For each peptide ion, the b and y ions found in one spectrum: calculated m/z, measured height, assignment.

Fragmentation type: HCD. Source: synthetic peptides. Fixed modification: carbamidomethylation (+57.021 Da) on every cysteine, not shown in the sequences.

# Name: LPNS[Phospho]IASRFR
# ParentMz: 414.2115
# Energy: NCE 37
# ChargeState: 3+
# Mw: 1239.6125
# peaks
mz:749.442 ab:100 "y6"
mz:636.358 ab:690 "y5"
mz:565.320 ab:250 "y4"
mz:478.288 ab:50 "y3"
mz:375.224 ab:900 "y6++"
mz:322.187 ab:450 "y2"
mz:318.682 ab:760 "y5++"
mz:283.164 ab:210 "y4++"
mz:239.648 ab:40 "y3++"
mz:211.144 ab:130 "b2"
mz:175.119 ab:1000 "y1"
//

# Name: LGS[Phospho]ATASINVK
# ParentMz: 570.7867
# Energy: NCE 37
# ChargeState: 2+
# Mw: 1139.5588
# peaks
mz:1027.482 ab:40 "y10"
mz:803.462 ab:180 "y8"
mz:732.425 ab:1000 "y7"
mz:631.377 ab:950 "y6"
mz:560.340 ab:980 "y5"
mz:473.308 ab:310 "y4"
mz:360.224 ab:790 "y3"
mz:338.111 ab:170 "b3"
mz:246.181 ab:360 "y2"
mz:171.113 ab:360 "b2"
mz:147.113 ab:620 "y1"
//

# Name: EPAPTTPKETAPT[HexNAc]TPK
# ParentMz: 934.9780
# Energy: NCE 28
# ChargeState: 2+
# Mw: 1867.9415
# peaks
mz:1571.816 ab:40 "y13"
mz:1123.563 ab:120 "b11"
mz:822.436 ab:50 "b8"
mz:786.412 ab:240 "y13++"
mz:597.288 ab:140 "b6"
mz:345.213 ab:50 "y3"
mz:298.140 ab:50 "b3"
mz:244.166 ab:1000 "y2"
mz:227.103 ab:40 "b2"
//

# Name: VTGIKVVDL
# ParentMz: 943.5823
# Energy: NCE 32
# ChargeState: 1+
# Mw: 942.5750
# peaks
mz:844.514 ab:20 "y8"
mz:812.488 ab:140 "b8"
mz:743.466 ab:70 "y7"
mz:697.461 ab:450 "b7"
mz:686.445 ab:20 "y6"
mz:598.392 ab:1000 "b6"
mz:573.361 ab:250 "y5"
mz:499.324 ab:340 "b5"
mz:371.229 ab:380 "b4"
mz:258.145 ab:270 "b3"
mz:247.129 ab:20 "y2"
mz:201.123 ab:100 "b2"
//

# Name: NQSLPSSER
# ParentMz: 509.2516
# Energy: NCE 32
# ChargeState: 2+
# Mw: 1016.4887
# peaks
mz:775.394 ab:660 "y7"
mz:688.362 ab:190 "y6"
mz:575.278 ab:1000 "y5"
mz:478.226 ab:50 "y4"
mz:443.225 ab:50 "b4"
mz:330.141 ab:80 "b3"
mz:288.143 ab:110 "y5++"
mz:243.109 ab:310 "b2"
mz:175.119 ab:70 "y1"
//

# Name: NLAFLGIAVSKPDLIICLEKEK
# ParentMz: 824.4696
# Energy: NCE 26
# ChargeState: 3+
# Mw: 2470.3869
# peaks
mz:1552.910 ab:60 "b15"
mz:1357.740 ab:100 "y11"
mz:1122.637 ab:780 "y20++"
mz:1087.119 ab:710 "y19++"
mz:1013.584 ab:630 "y18++"
mz:957.042 ab:1000 "y17++"
mz:928.532 ab:140 "y16++"
mz:919.492 ab:70 "y7"
mz:871.990 ab:420 "y15++"
mz:836.471 ab:210 "y14++"
mz:786.937 ab:80 "y13++"
mz:729.429 ab:70 "b7"
mz:679.373 ab:60 "y11++"
mz:559.324 ab:90 "b5"
mz:446.240 ab:230 "b4"
mz:299.171 ab:260 "b3"
mz:228.134 ab:370 "b2"
mz:147.113 ab:50 "y1"
//

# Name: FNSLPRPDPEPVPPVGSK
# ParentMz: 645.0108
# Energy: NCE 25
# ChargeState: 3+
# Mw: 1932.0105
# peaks
mz:1349.685 ab:20 "b12"
mz:1153.564 ab:230 "b10"
mz:1006.557 ab:130 "y10"
mz:927.468 ab:90 "b8"
mz:893.478 ab:170 "y17++"
mz:836.457 ab:860 "y16++"
mz:792.941 ab:190 "y15++"
mz:780.461 ab:500 "y8"
mz:736.399 ab:1000 "y14++"
mz:715.389 ab:20 "b6"
mz:687.872 ab:20 "y13++"
mz:683.409 ab:40 "y7"
mz:675.346 ab:30 "b12++"
mz:625.812 ab:50 "b11++"
mz:609.822 ab:20 "y12++"
mz:584.340 ab:780 "y6"
mz:577.285 ab:140 "b10++"
mz:512.764 ab:30 "b9++"
mz:503.782 ab:50 "y10++"
mz:487.287 ab:20 "y5"
mz:464.238 ab:20 "b8++"
mz:462.235 ab:50 "b4"
mz:390.734 ab:340 "y8++"
mz:349.151 ab:170 "b3"
mz:292.674 ab:170 "y6++"
mz:291.166 ab:20 "y3"
mz:262.119 ab:390 "b2"
mz:147.113 ab:20 "y1"
//

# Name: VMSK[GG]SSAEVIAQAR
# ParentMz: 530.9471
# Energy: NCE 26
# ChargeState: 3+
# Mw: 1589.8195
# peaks
mz:1033.498 ab:290 "b9"
mz:1031.548 ab:130 "y10"
mz:944.516 ab:140 "y9"
mz:934.430 ab:470 "b8"
mz:805.387 ab:70 "b7"
mz:786.447 ab:220 "y7"
mz:746.383 ab:120 "y13++"
mz:680.863 ab:520 "y12++"
mz:673.343 ab:160 "b12++"
mz:657.404 ab:300 "y6"
mz:637.347 ab:90 "y11++"
mz:573.795 ab:50 "b10++"
mz:560.286 ab:50 "b4"
mz:558.336 ab:940 "y5"
mz:517.253 ab:110 "b9++"
mz:467.719 ab:120 "b8++"
mz:445.252 ab:1000 "y4"
mz:393.727 ab:150 "y7++"
mz:374.215 ab:240 "y3"
mz:367.679 ab:30 "b6++"
mz:329.206 ab:40 "y6++"
mz:279.672 ab:190 "y5++"
mz:246.156 ab:60 "y2"
mz:231.116 ab:140 "b2"
mz:175.119 ab:100 "y1"
//

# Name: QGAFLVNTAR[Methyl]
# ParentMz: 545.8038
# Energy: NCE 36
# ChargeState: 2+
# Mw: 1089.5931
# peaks
mz:962.542 ab:170 "y9"
mz:905.520 ab:260 "y8"
mz:834.483 ab:420 "y7"
mz:687.415 ab:650 "y6"
mz:574.331 ab:1000 "y5"
mz:475.262 ab:580 "y4"
mz:404.193 ab:30 "b4"
mz:361.219 ab:90 "y3"
mz:260.172 ab:50 "y2"
mz:257.124 ab:260 "b3"
mz:189.135 ab:230 "y1"
mz:186.087 ab:180 "b2"
//

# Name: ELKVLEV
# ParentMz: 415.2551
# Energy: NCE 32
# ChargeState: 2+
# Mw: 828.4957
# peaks
mz:712.424 ab:100 "b6"
mz:587.376 ab:100 "y5"
mz:583.381 ab:110 "b5"
mz:470.297 ab:320 "b4"
mz:371.229 ab:60 "b3"
mz:360.213 ab:30 "y3"
mz:247.129 ab:50 "y2"
mz:243.134 ab:120 "b2"
mz:118.086 ab:1000 "y1"
//

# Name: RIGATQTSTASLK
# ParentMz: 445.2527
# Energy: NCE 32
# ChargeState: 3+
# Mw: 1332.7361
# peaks
mz:835.452 ab:40 "y8"
mz:728.405 ab:40 "b7"
mz:707.393 ab:600 "y7"
mz:627.357 ab:440 "b6"
mz:606.346 ab:650 "y6"
mz:589.325 ab:10 "y12++"
mz:519.314 ab:440 "y5"
mz:499.299 ab:540 "b5"
mz:494.265 ab:20 "b10++"
mz:418.266 ab:290 "y4"
mz:398.251 ab:1000 "b4"
mz:364.706 ab:30 "b7++"
mz:354.200 ab:10 "y7++"
mz:347.229 ab:300 "y3"
mz:327.214 ab:390 "b3"
mz:303.676 ab:10 "y6++"
mz:270.192 ab:80 "b2"
mz:260.197 ab:170 "y2"
mz:260.160 ab:10 "y5++"
mz:250.153 ab:70 "b5++"
mz:147.113 ab:340 "y1"
//

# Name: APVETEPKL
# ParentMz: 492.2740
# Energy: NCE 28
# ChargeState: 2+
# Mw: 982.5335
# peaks
mz:912.504 ab:80 "y8"
mz:852.446 ab:20 "b8"
mz:815.451 ab:460 "y7"
mz:724.351 ab:30 "b7"
mz:716.383 ab:390 "y6"
mz:627.298 ab:140 "b6"
mz:587.340 ab:170 "y5"
mz:498.256 ab:30 "b5"
mz:486.292 ab:30 "y4"
mz:456.755 ab:1000 "y8++"
mz:426.727 ab:30 "b8++"
mz:408.229 ab:20 "y7++"
mz:397.208 ab:80 "b4"
mz:357.250 ab:400 "y3"
mz:268.166 ab:70 "b3"
mz:260.197 ab:40 "y2"
mz:169.097 ab:250 "b2"
mz:132.102 ab:40 "y1"
//

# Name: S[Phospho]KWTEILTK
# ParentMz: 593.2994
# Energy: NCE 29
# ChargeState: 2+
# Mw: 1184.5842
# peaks
mz:1039.486 ab:10 "b8"
mz:890.498 ab:1000 "y7"
mz:825.354 ab:20 "b6"
mz:704.419 ab:670 "y6"
mz:603.371 ab:80 "y5"
mz:509.800 ab:60 "y8++"
mz:482.180 ab:30 "b3"
mz:474.329 ab:100 "y4"
mz:445.753 ab:50 "y7++"
mz:361.245 ab:120 "y3"
mz:296.101 ab:30 "b2"
mz:248.160 ab:270 "y2"
mz:147.113 ab:190 "y1"
//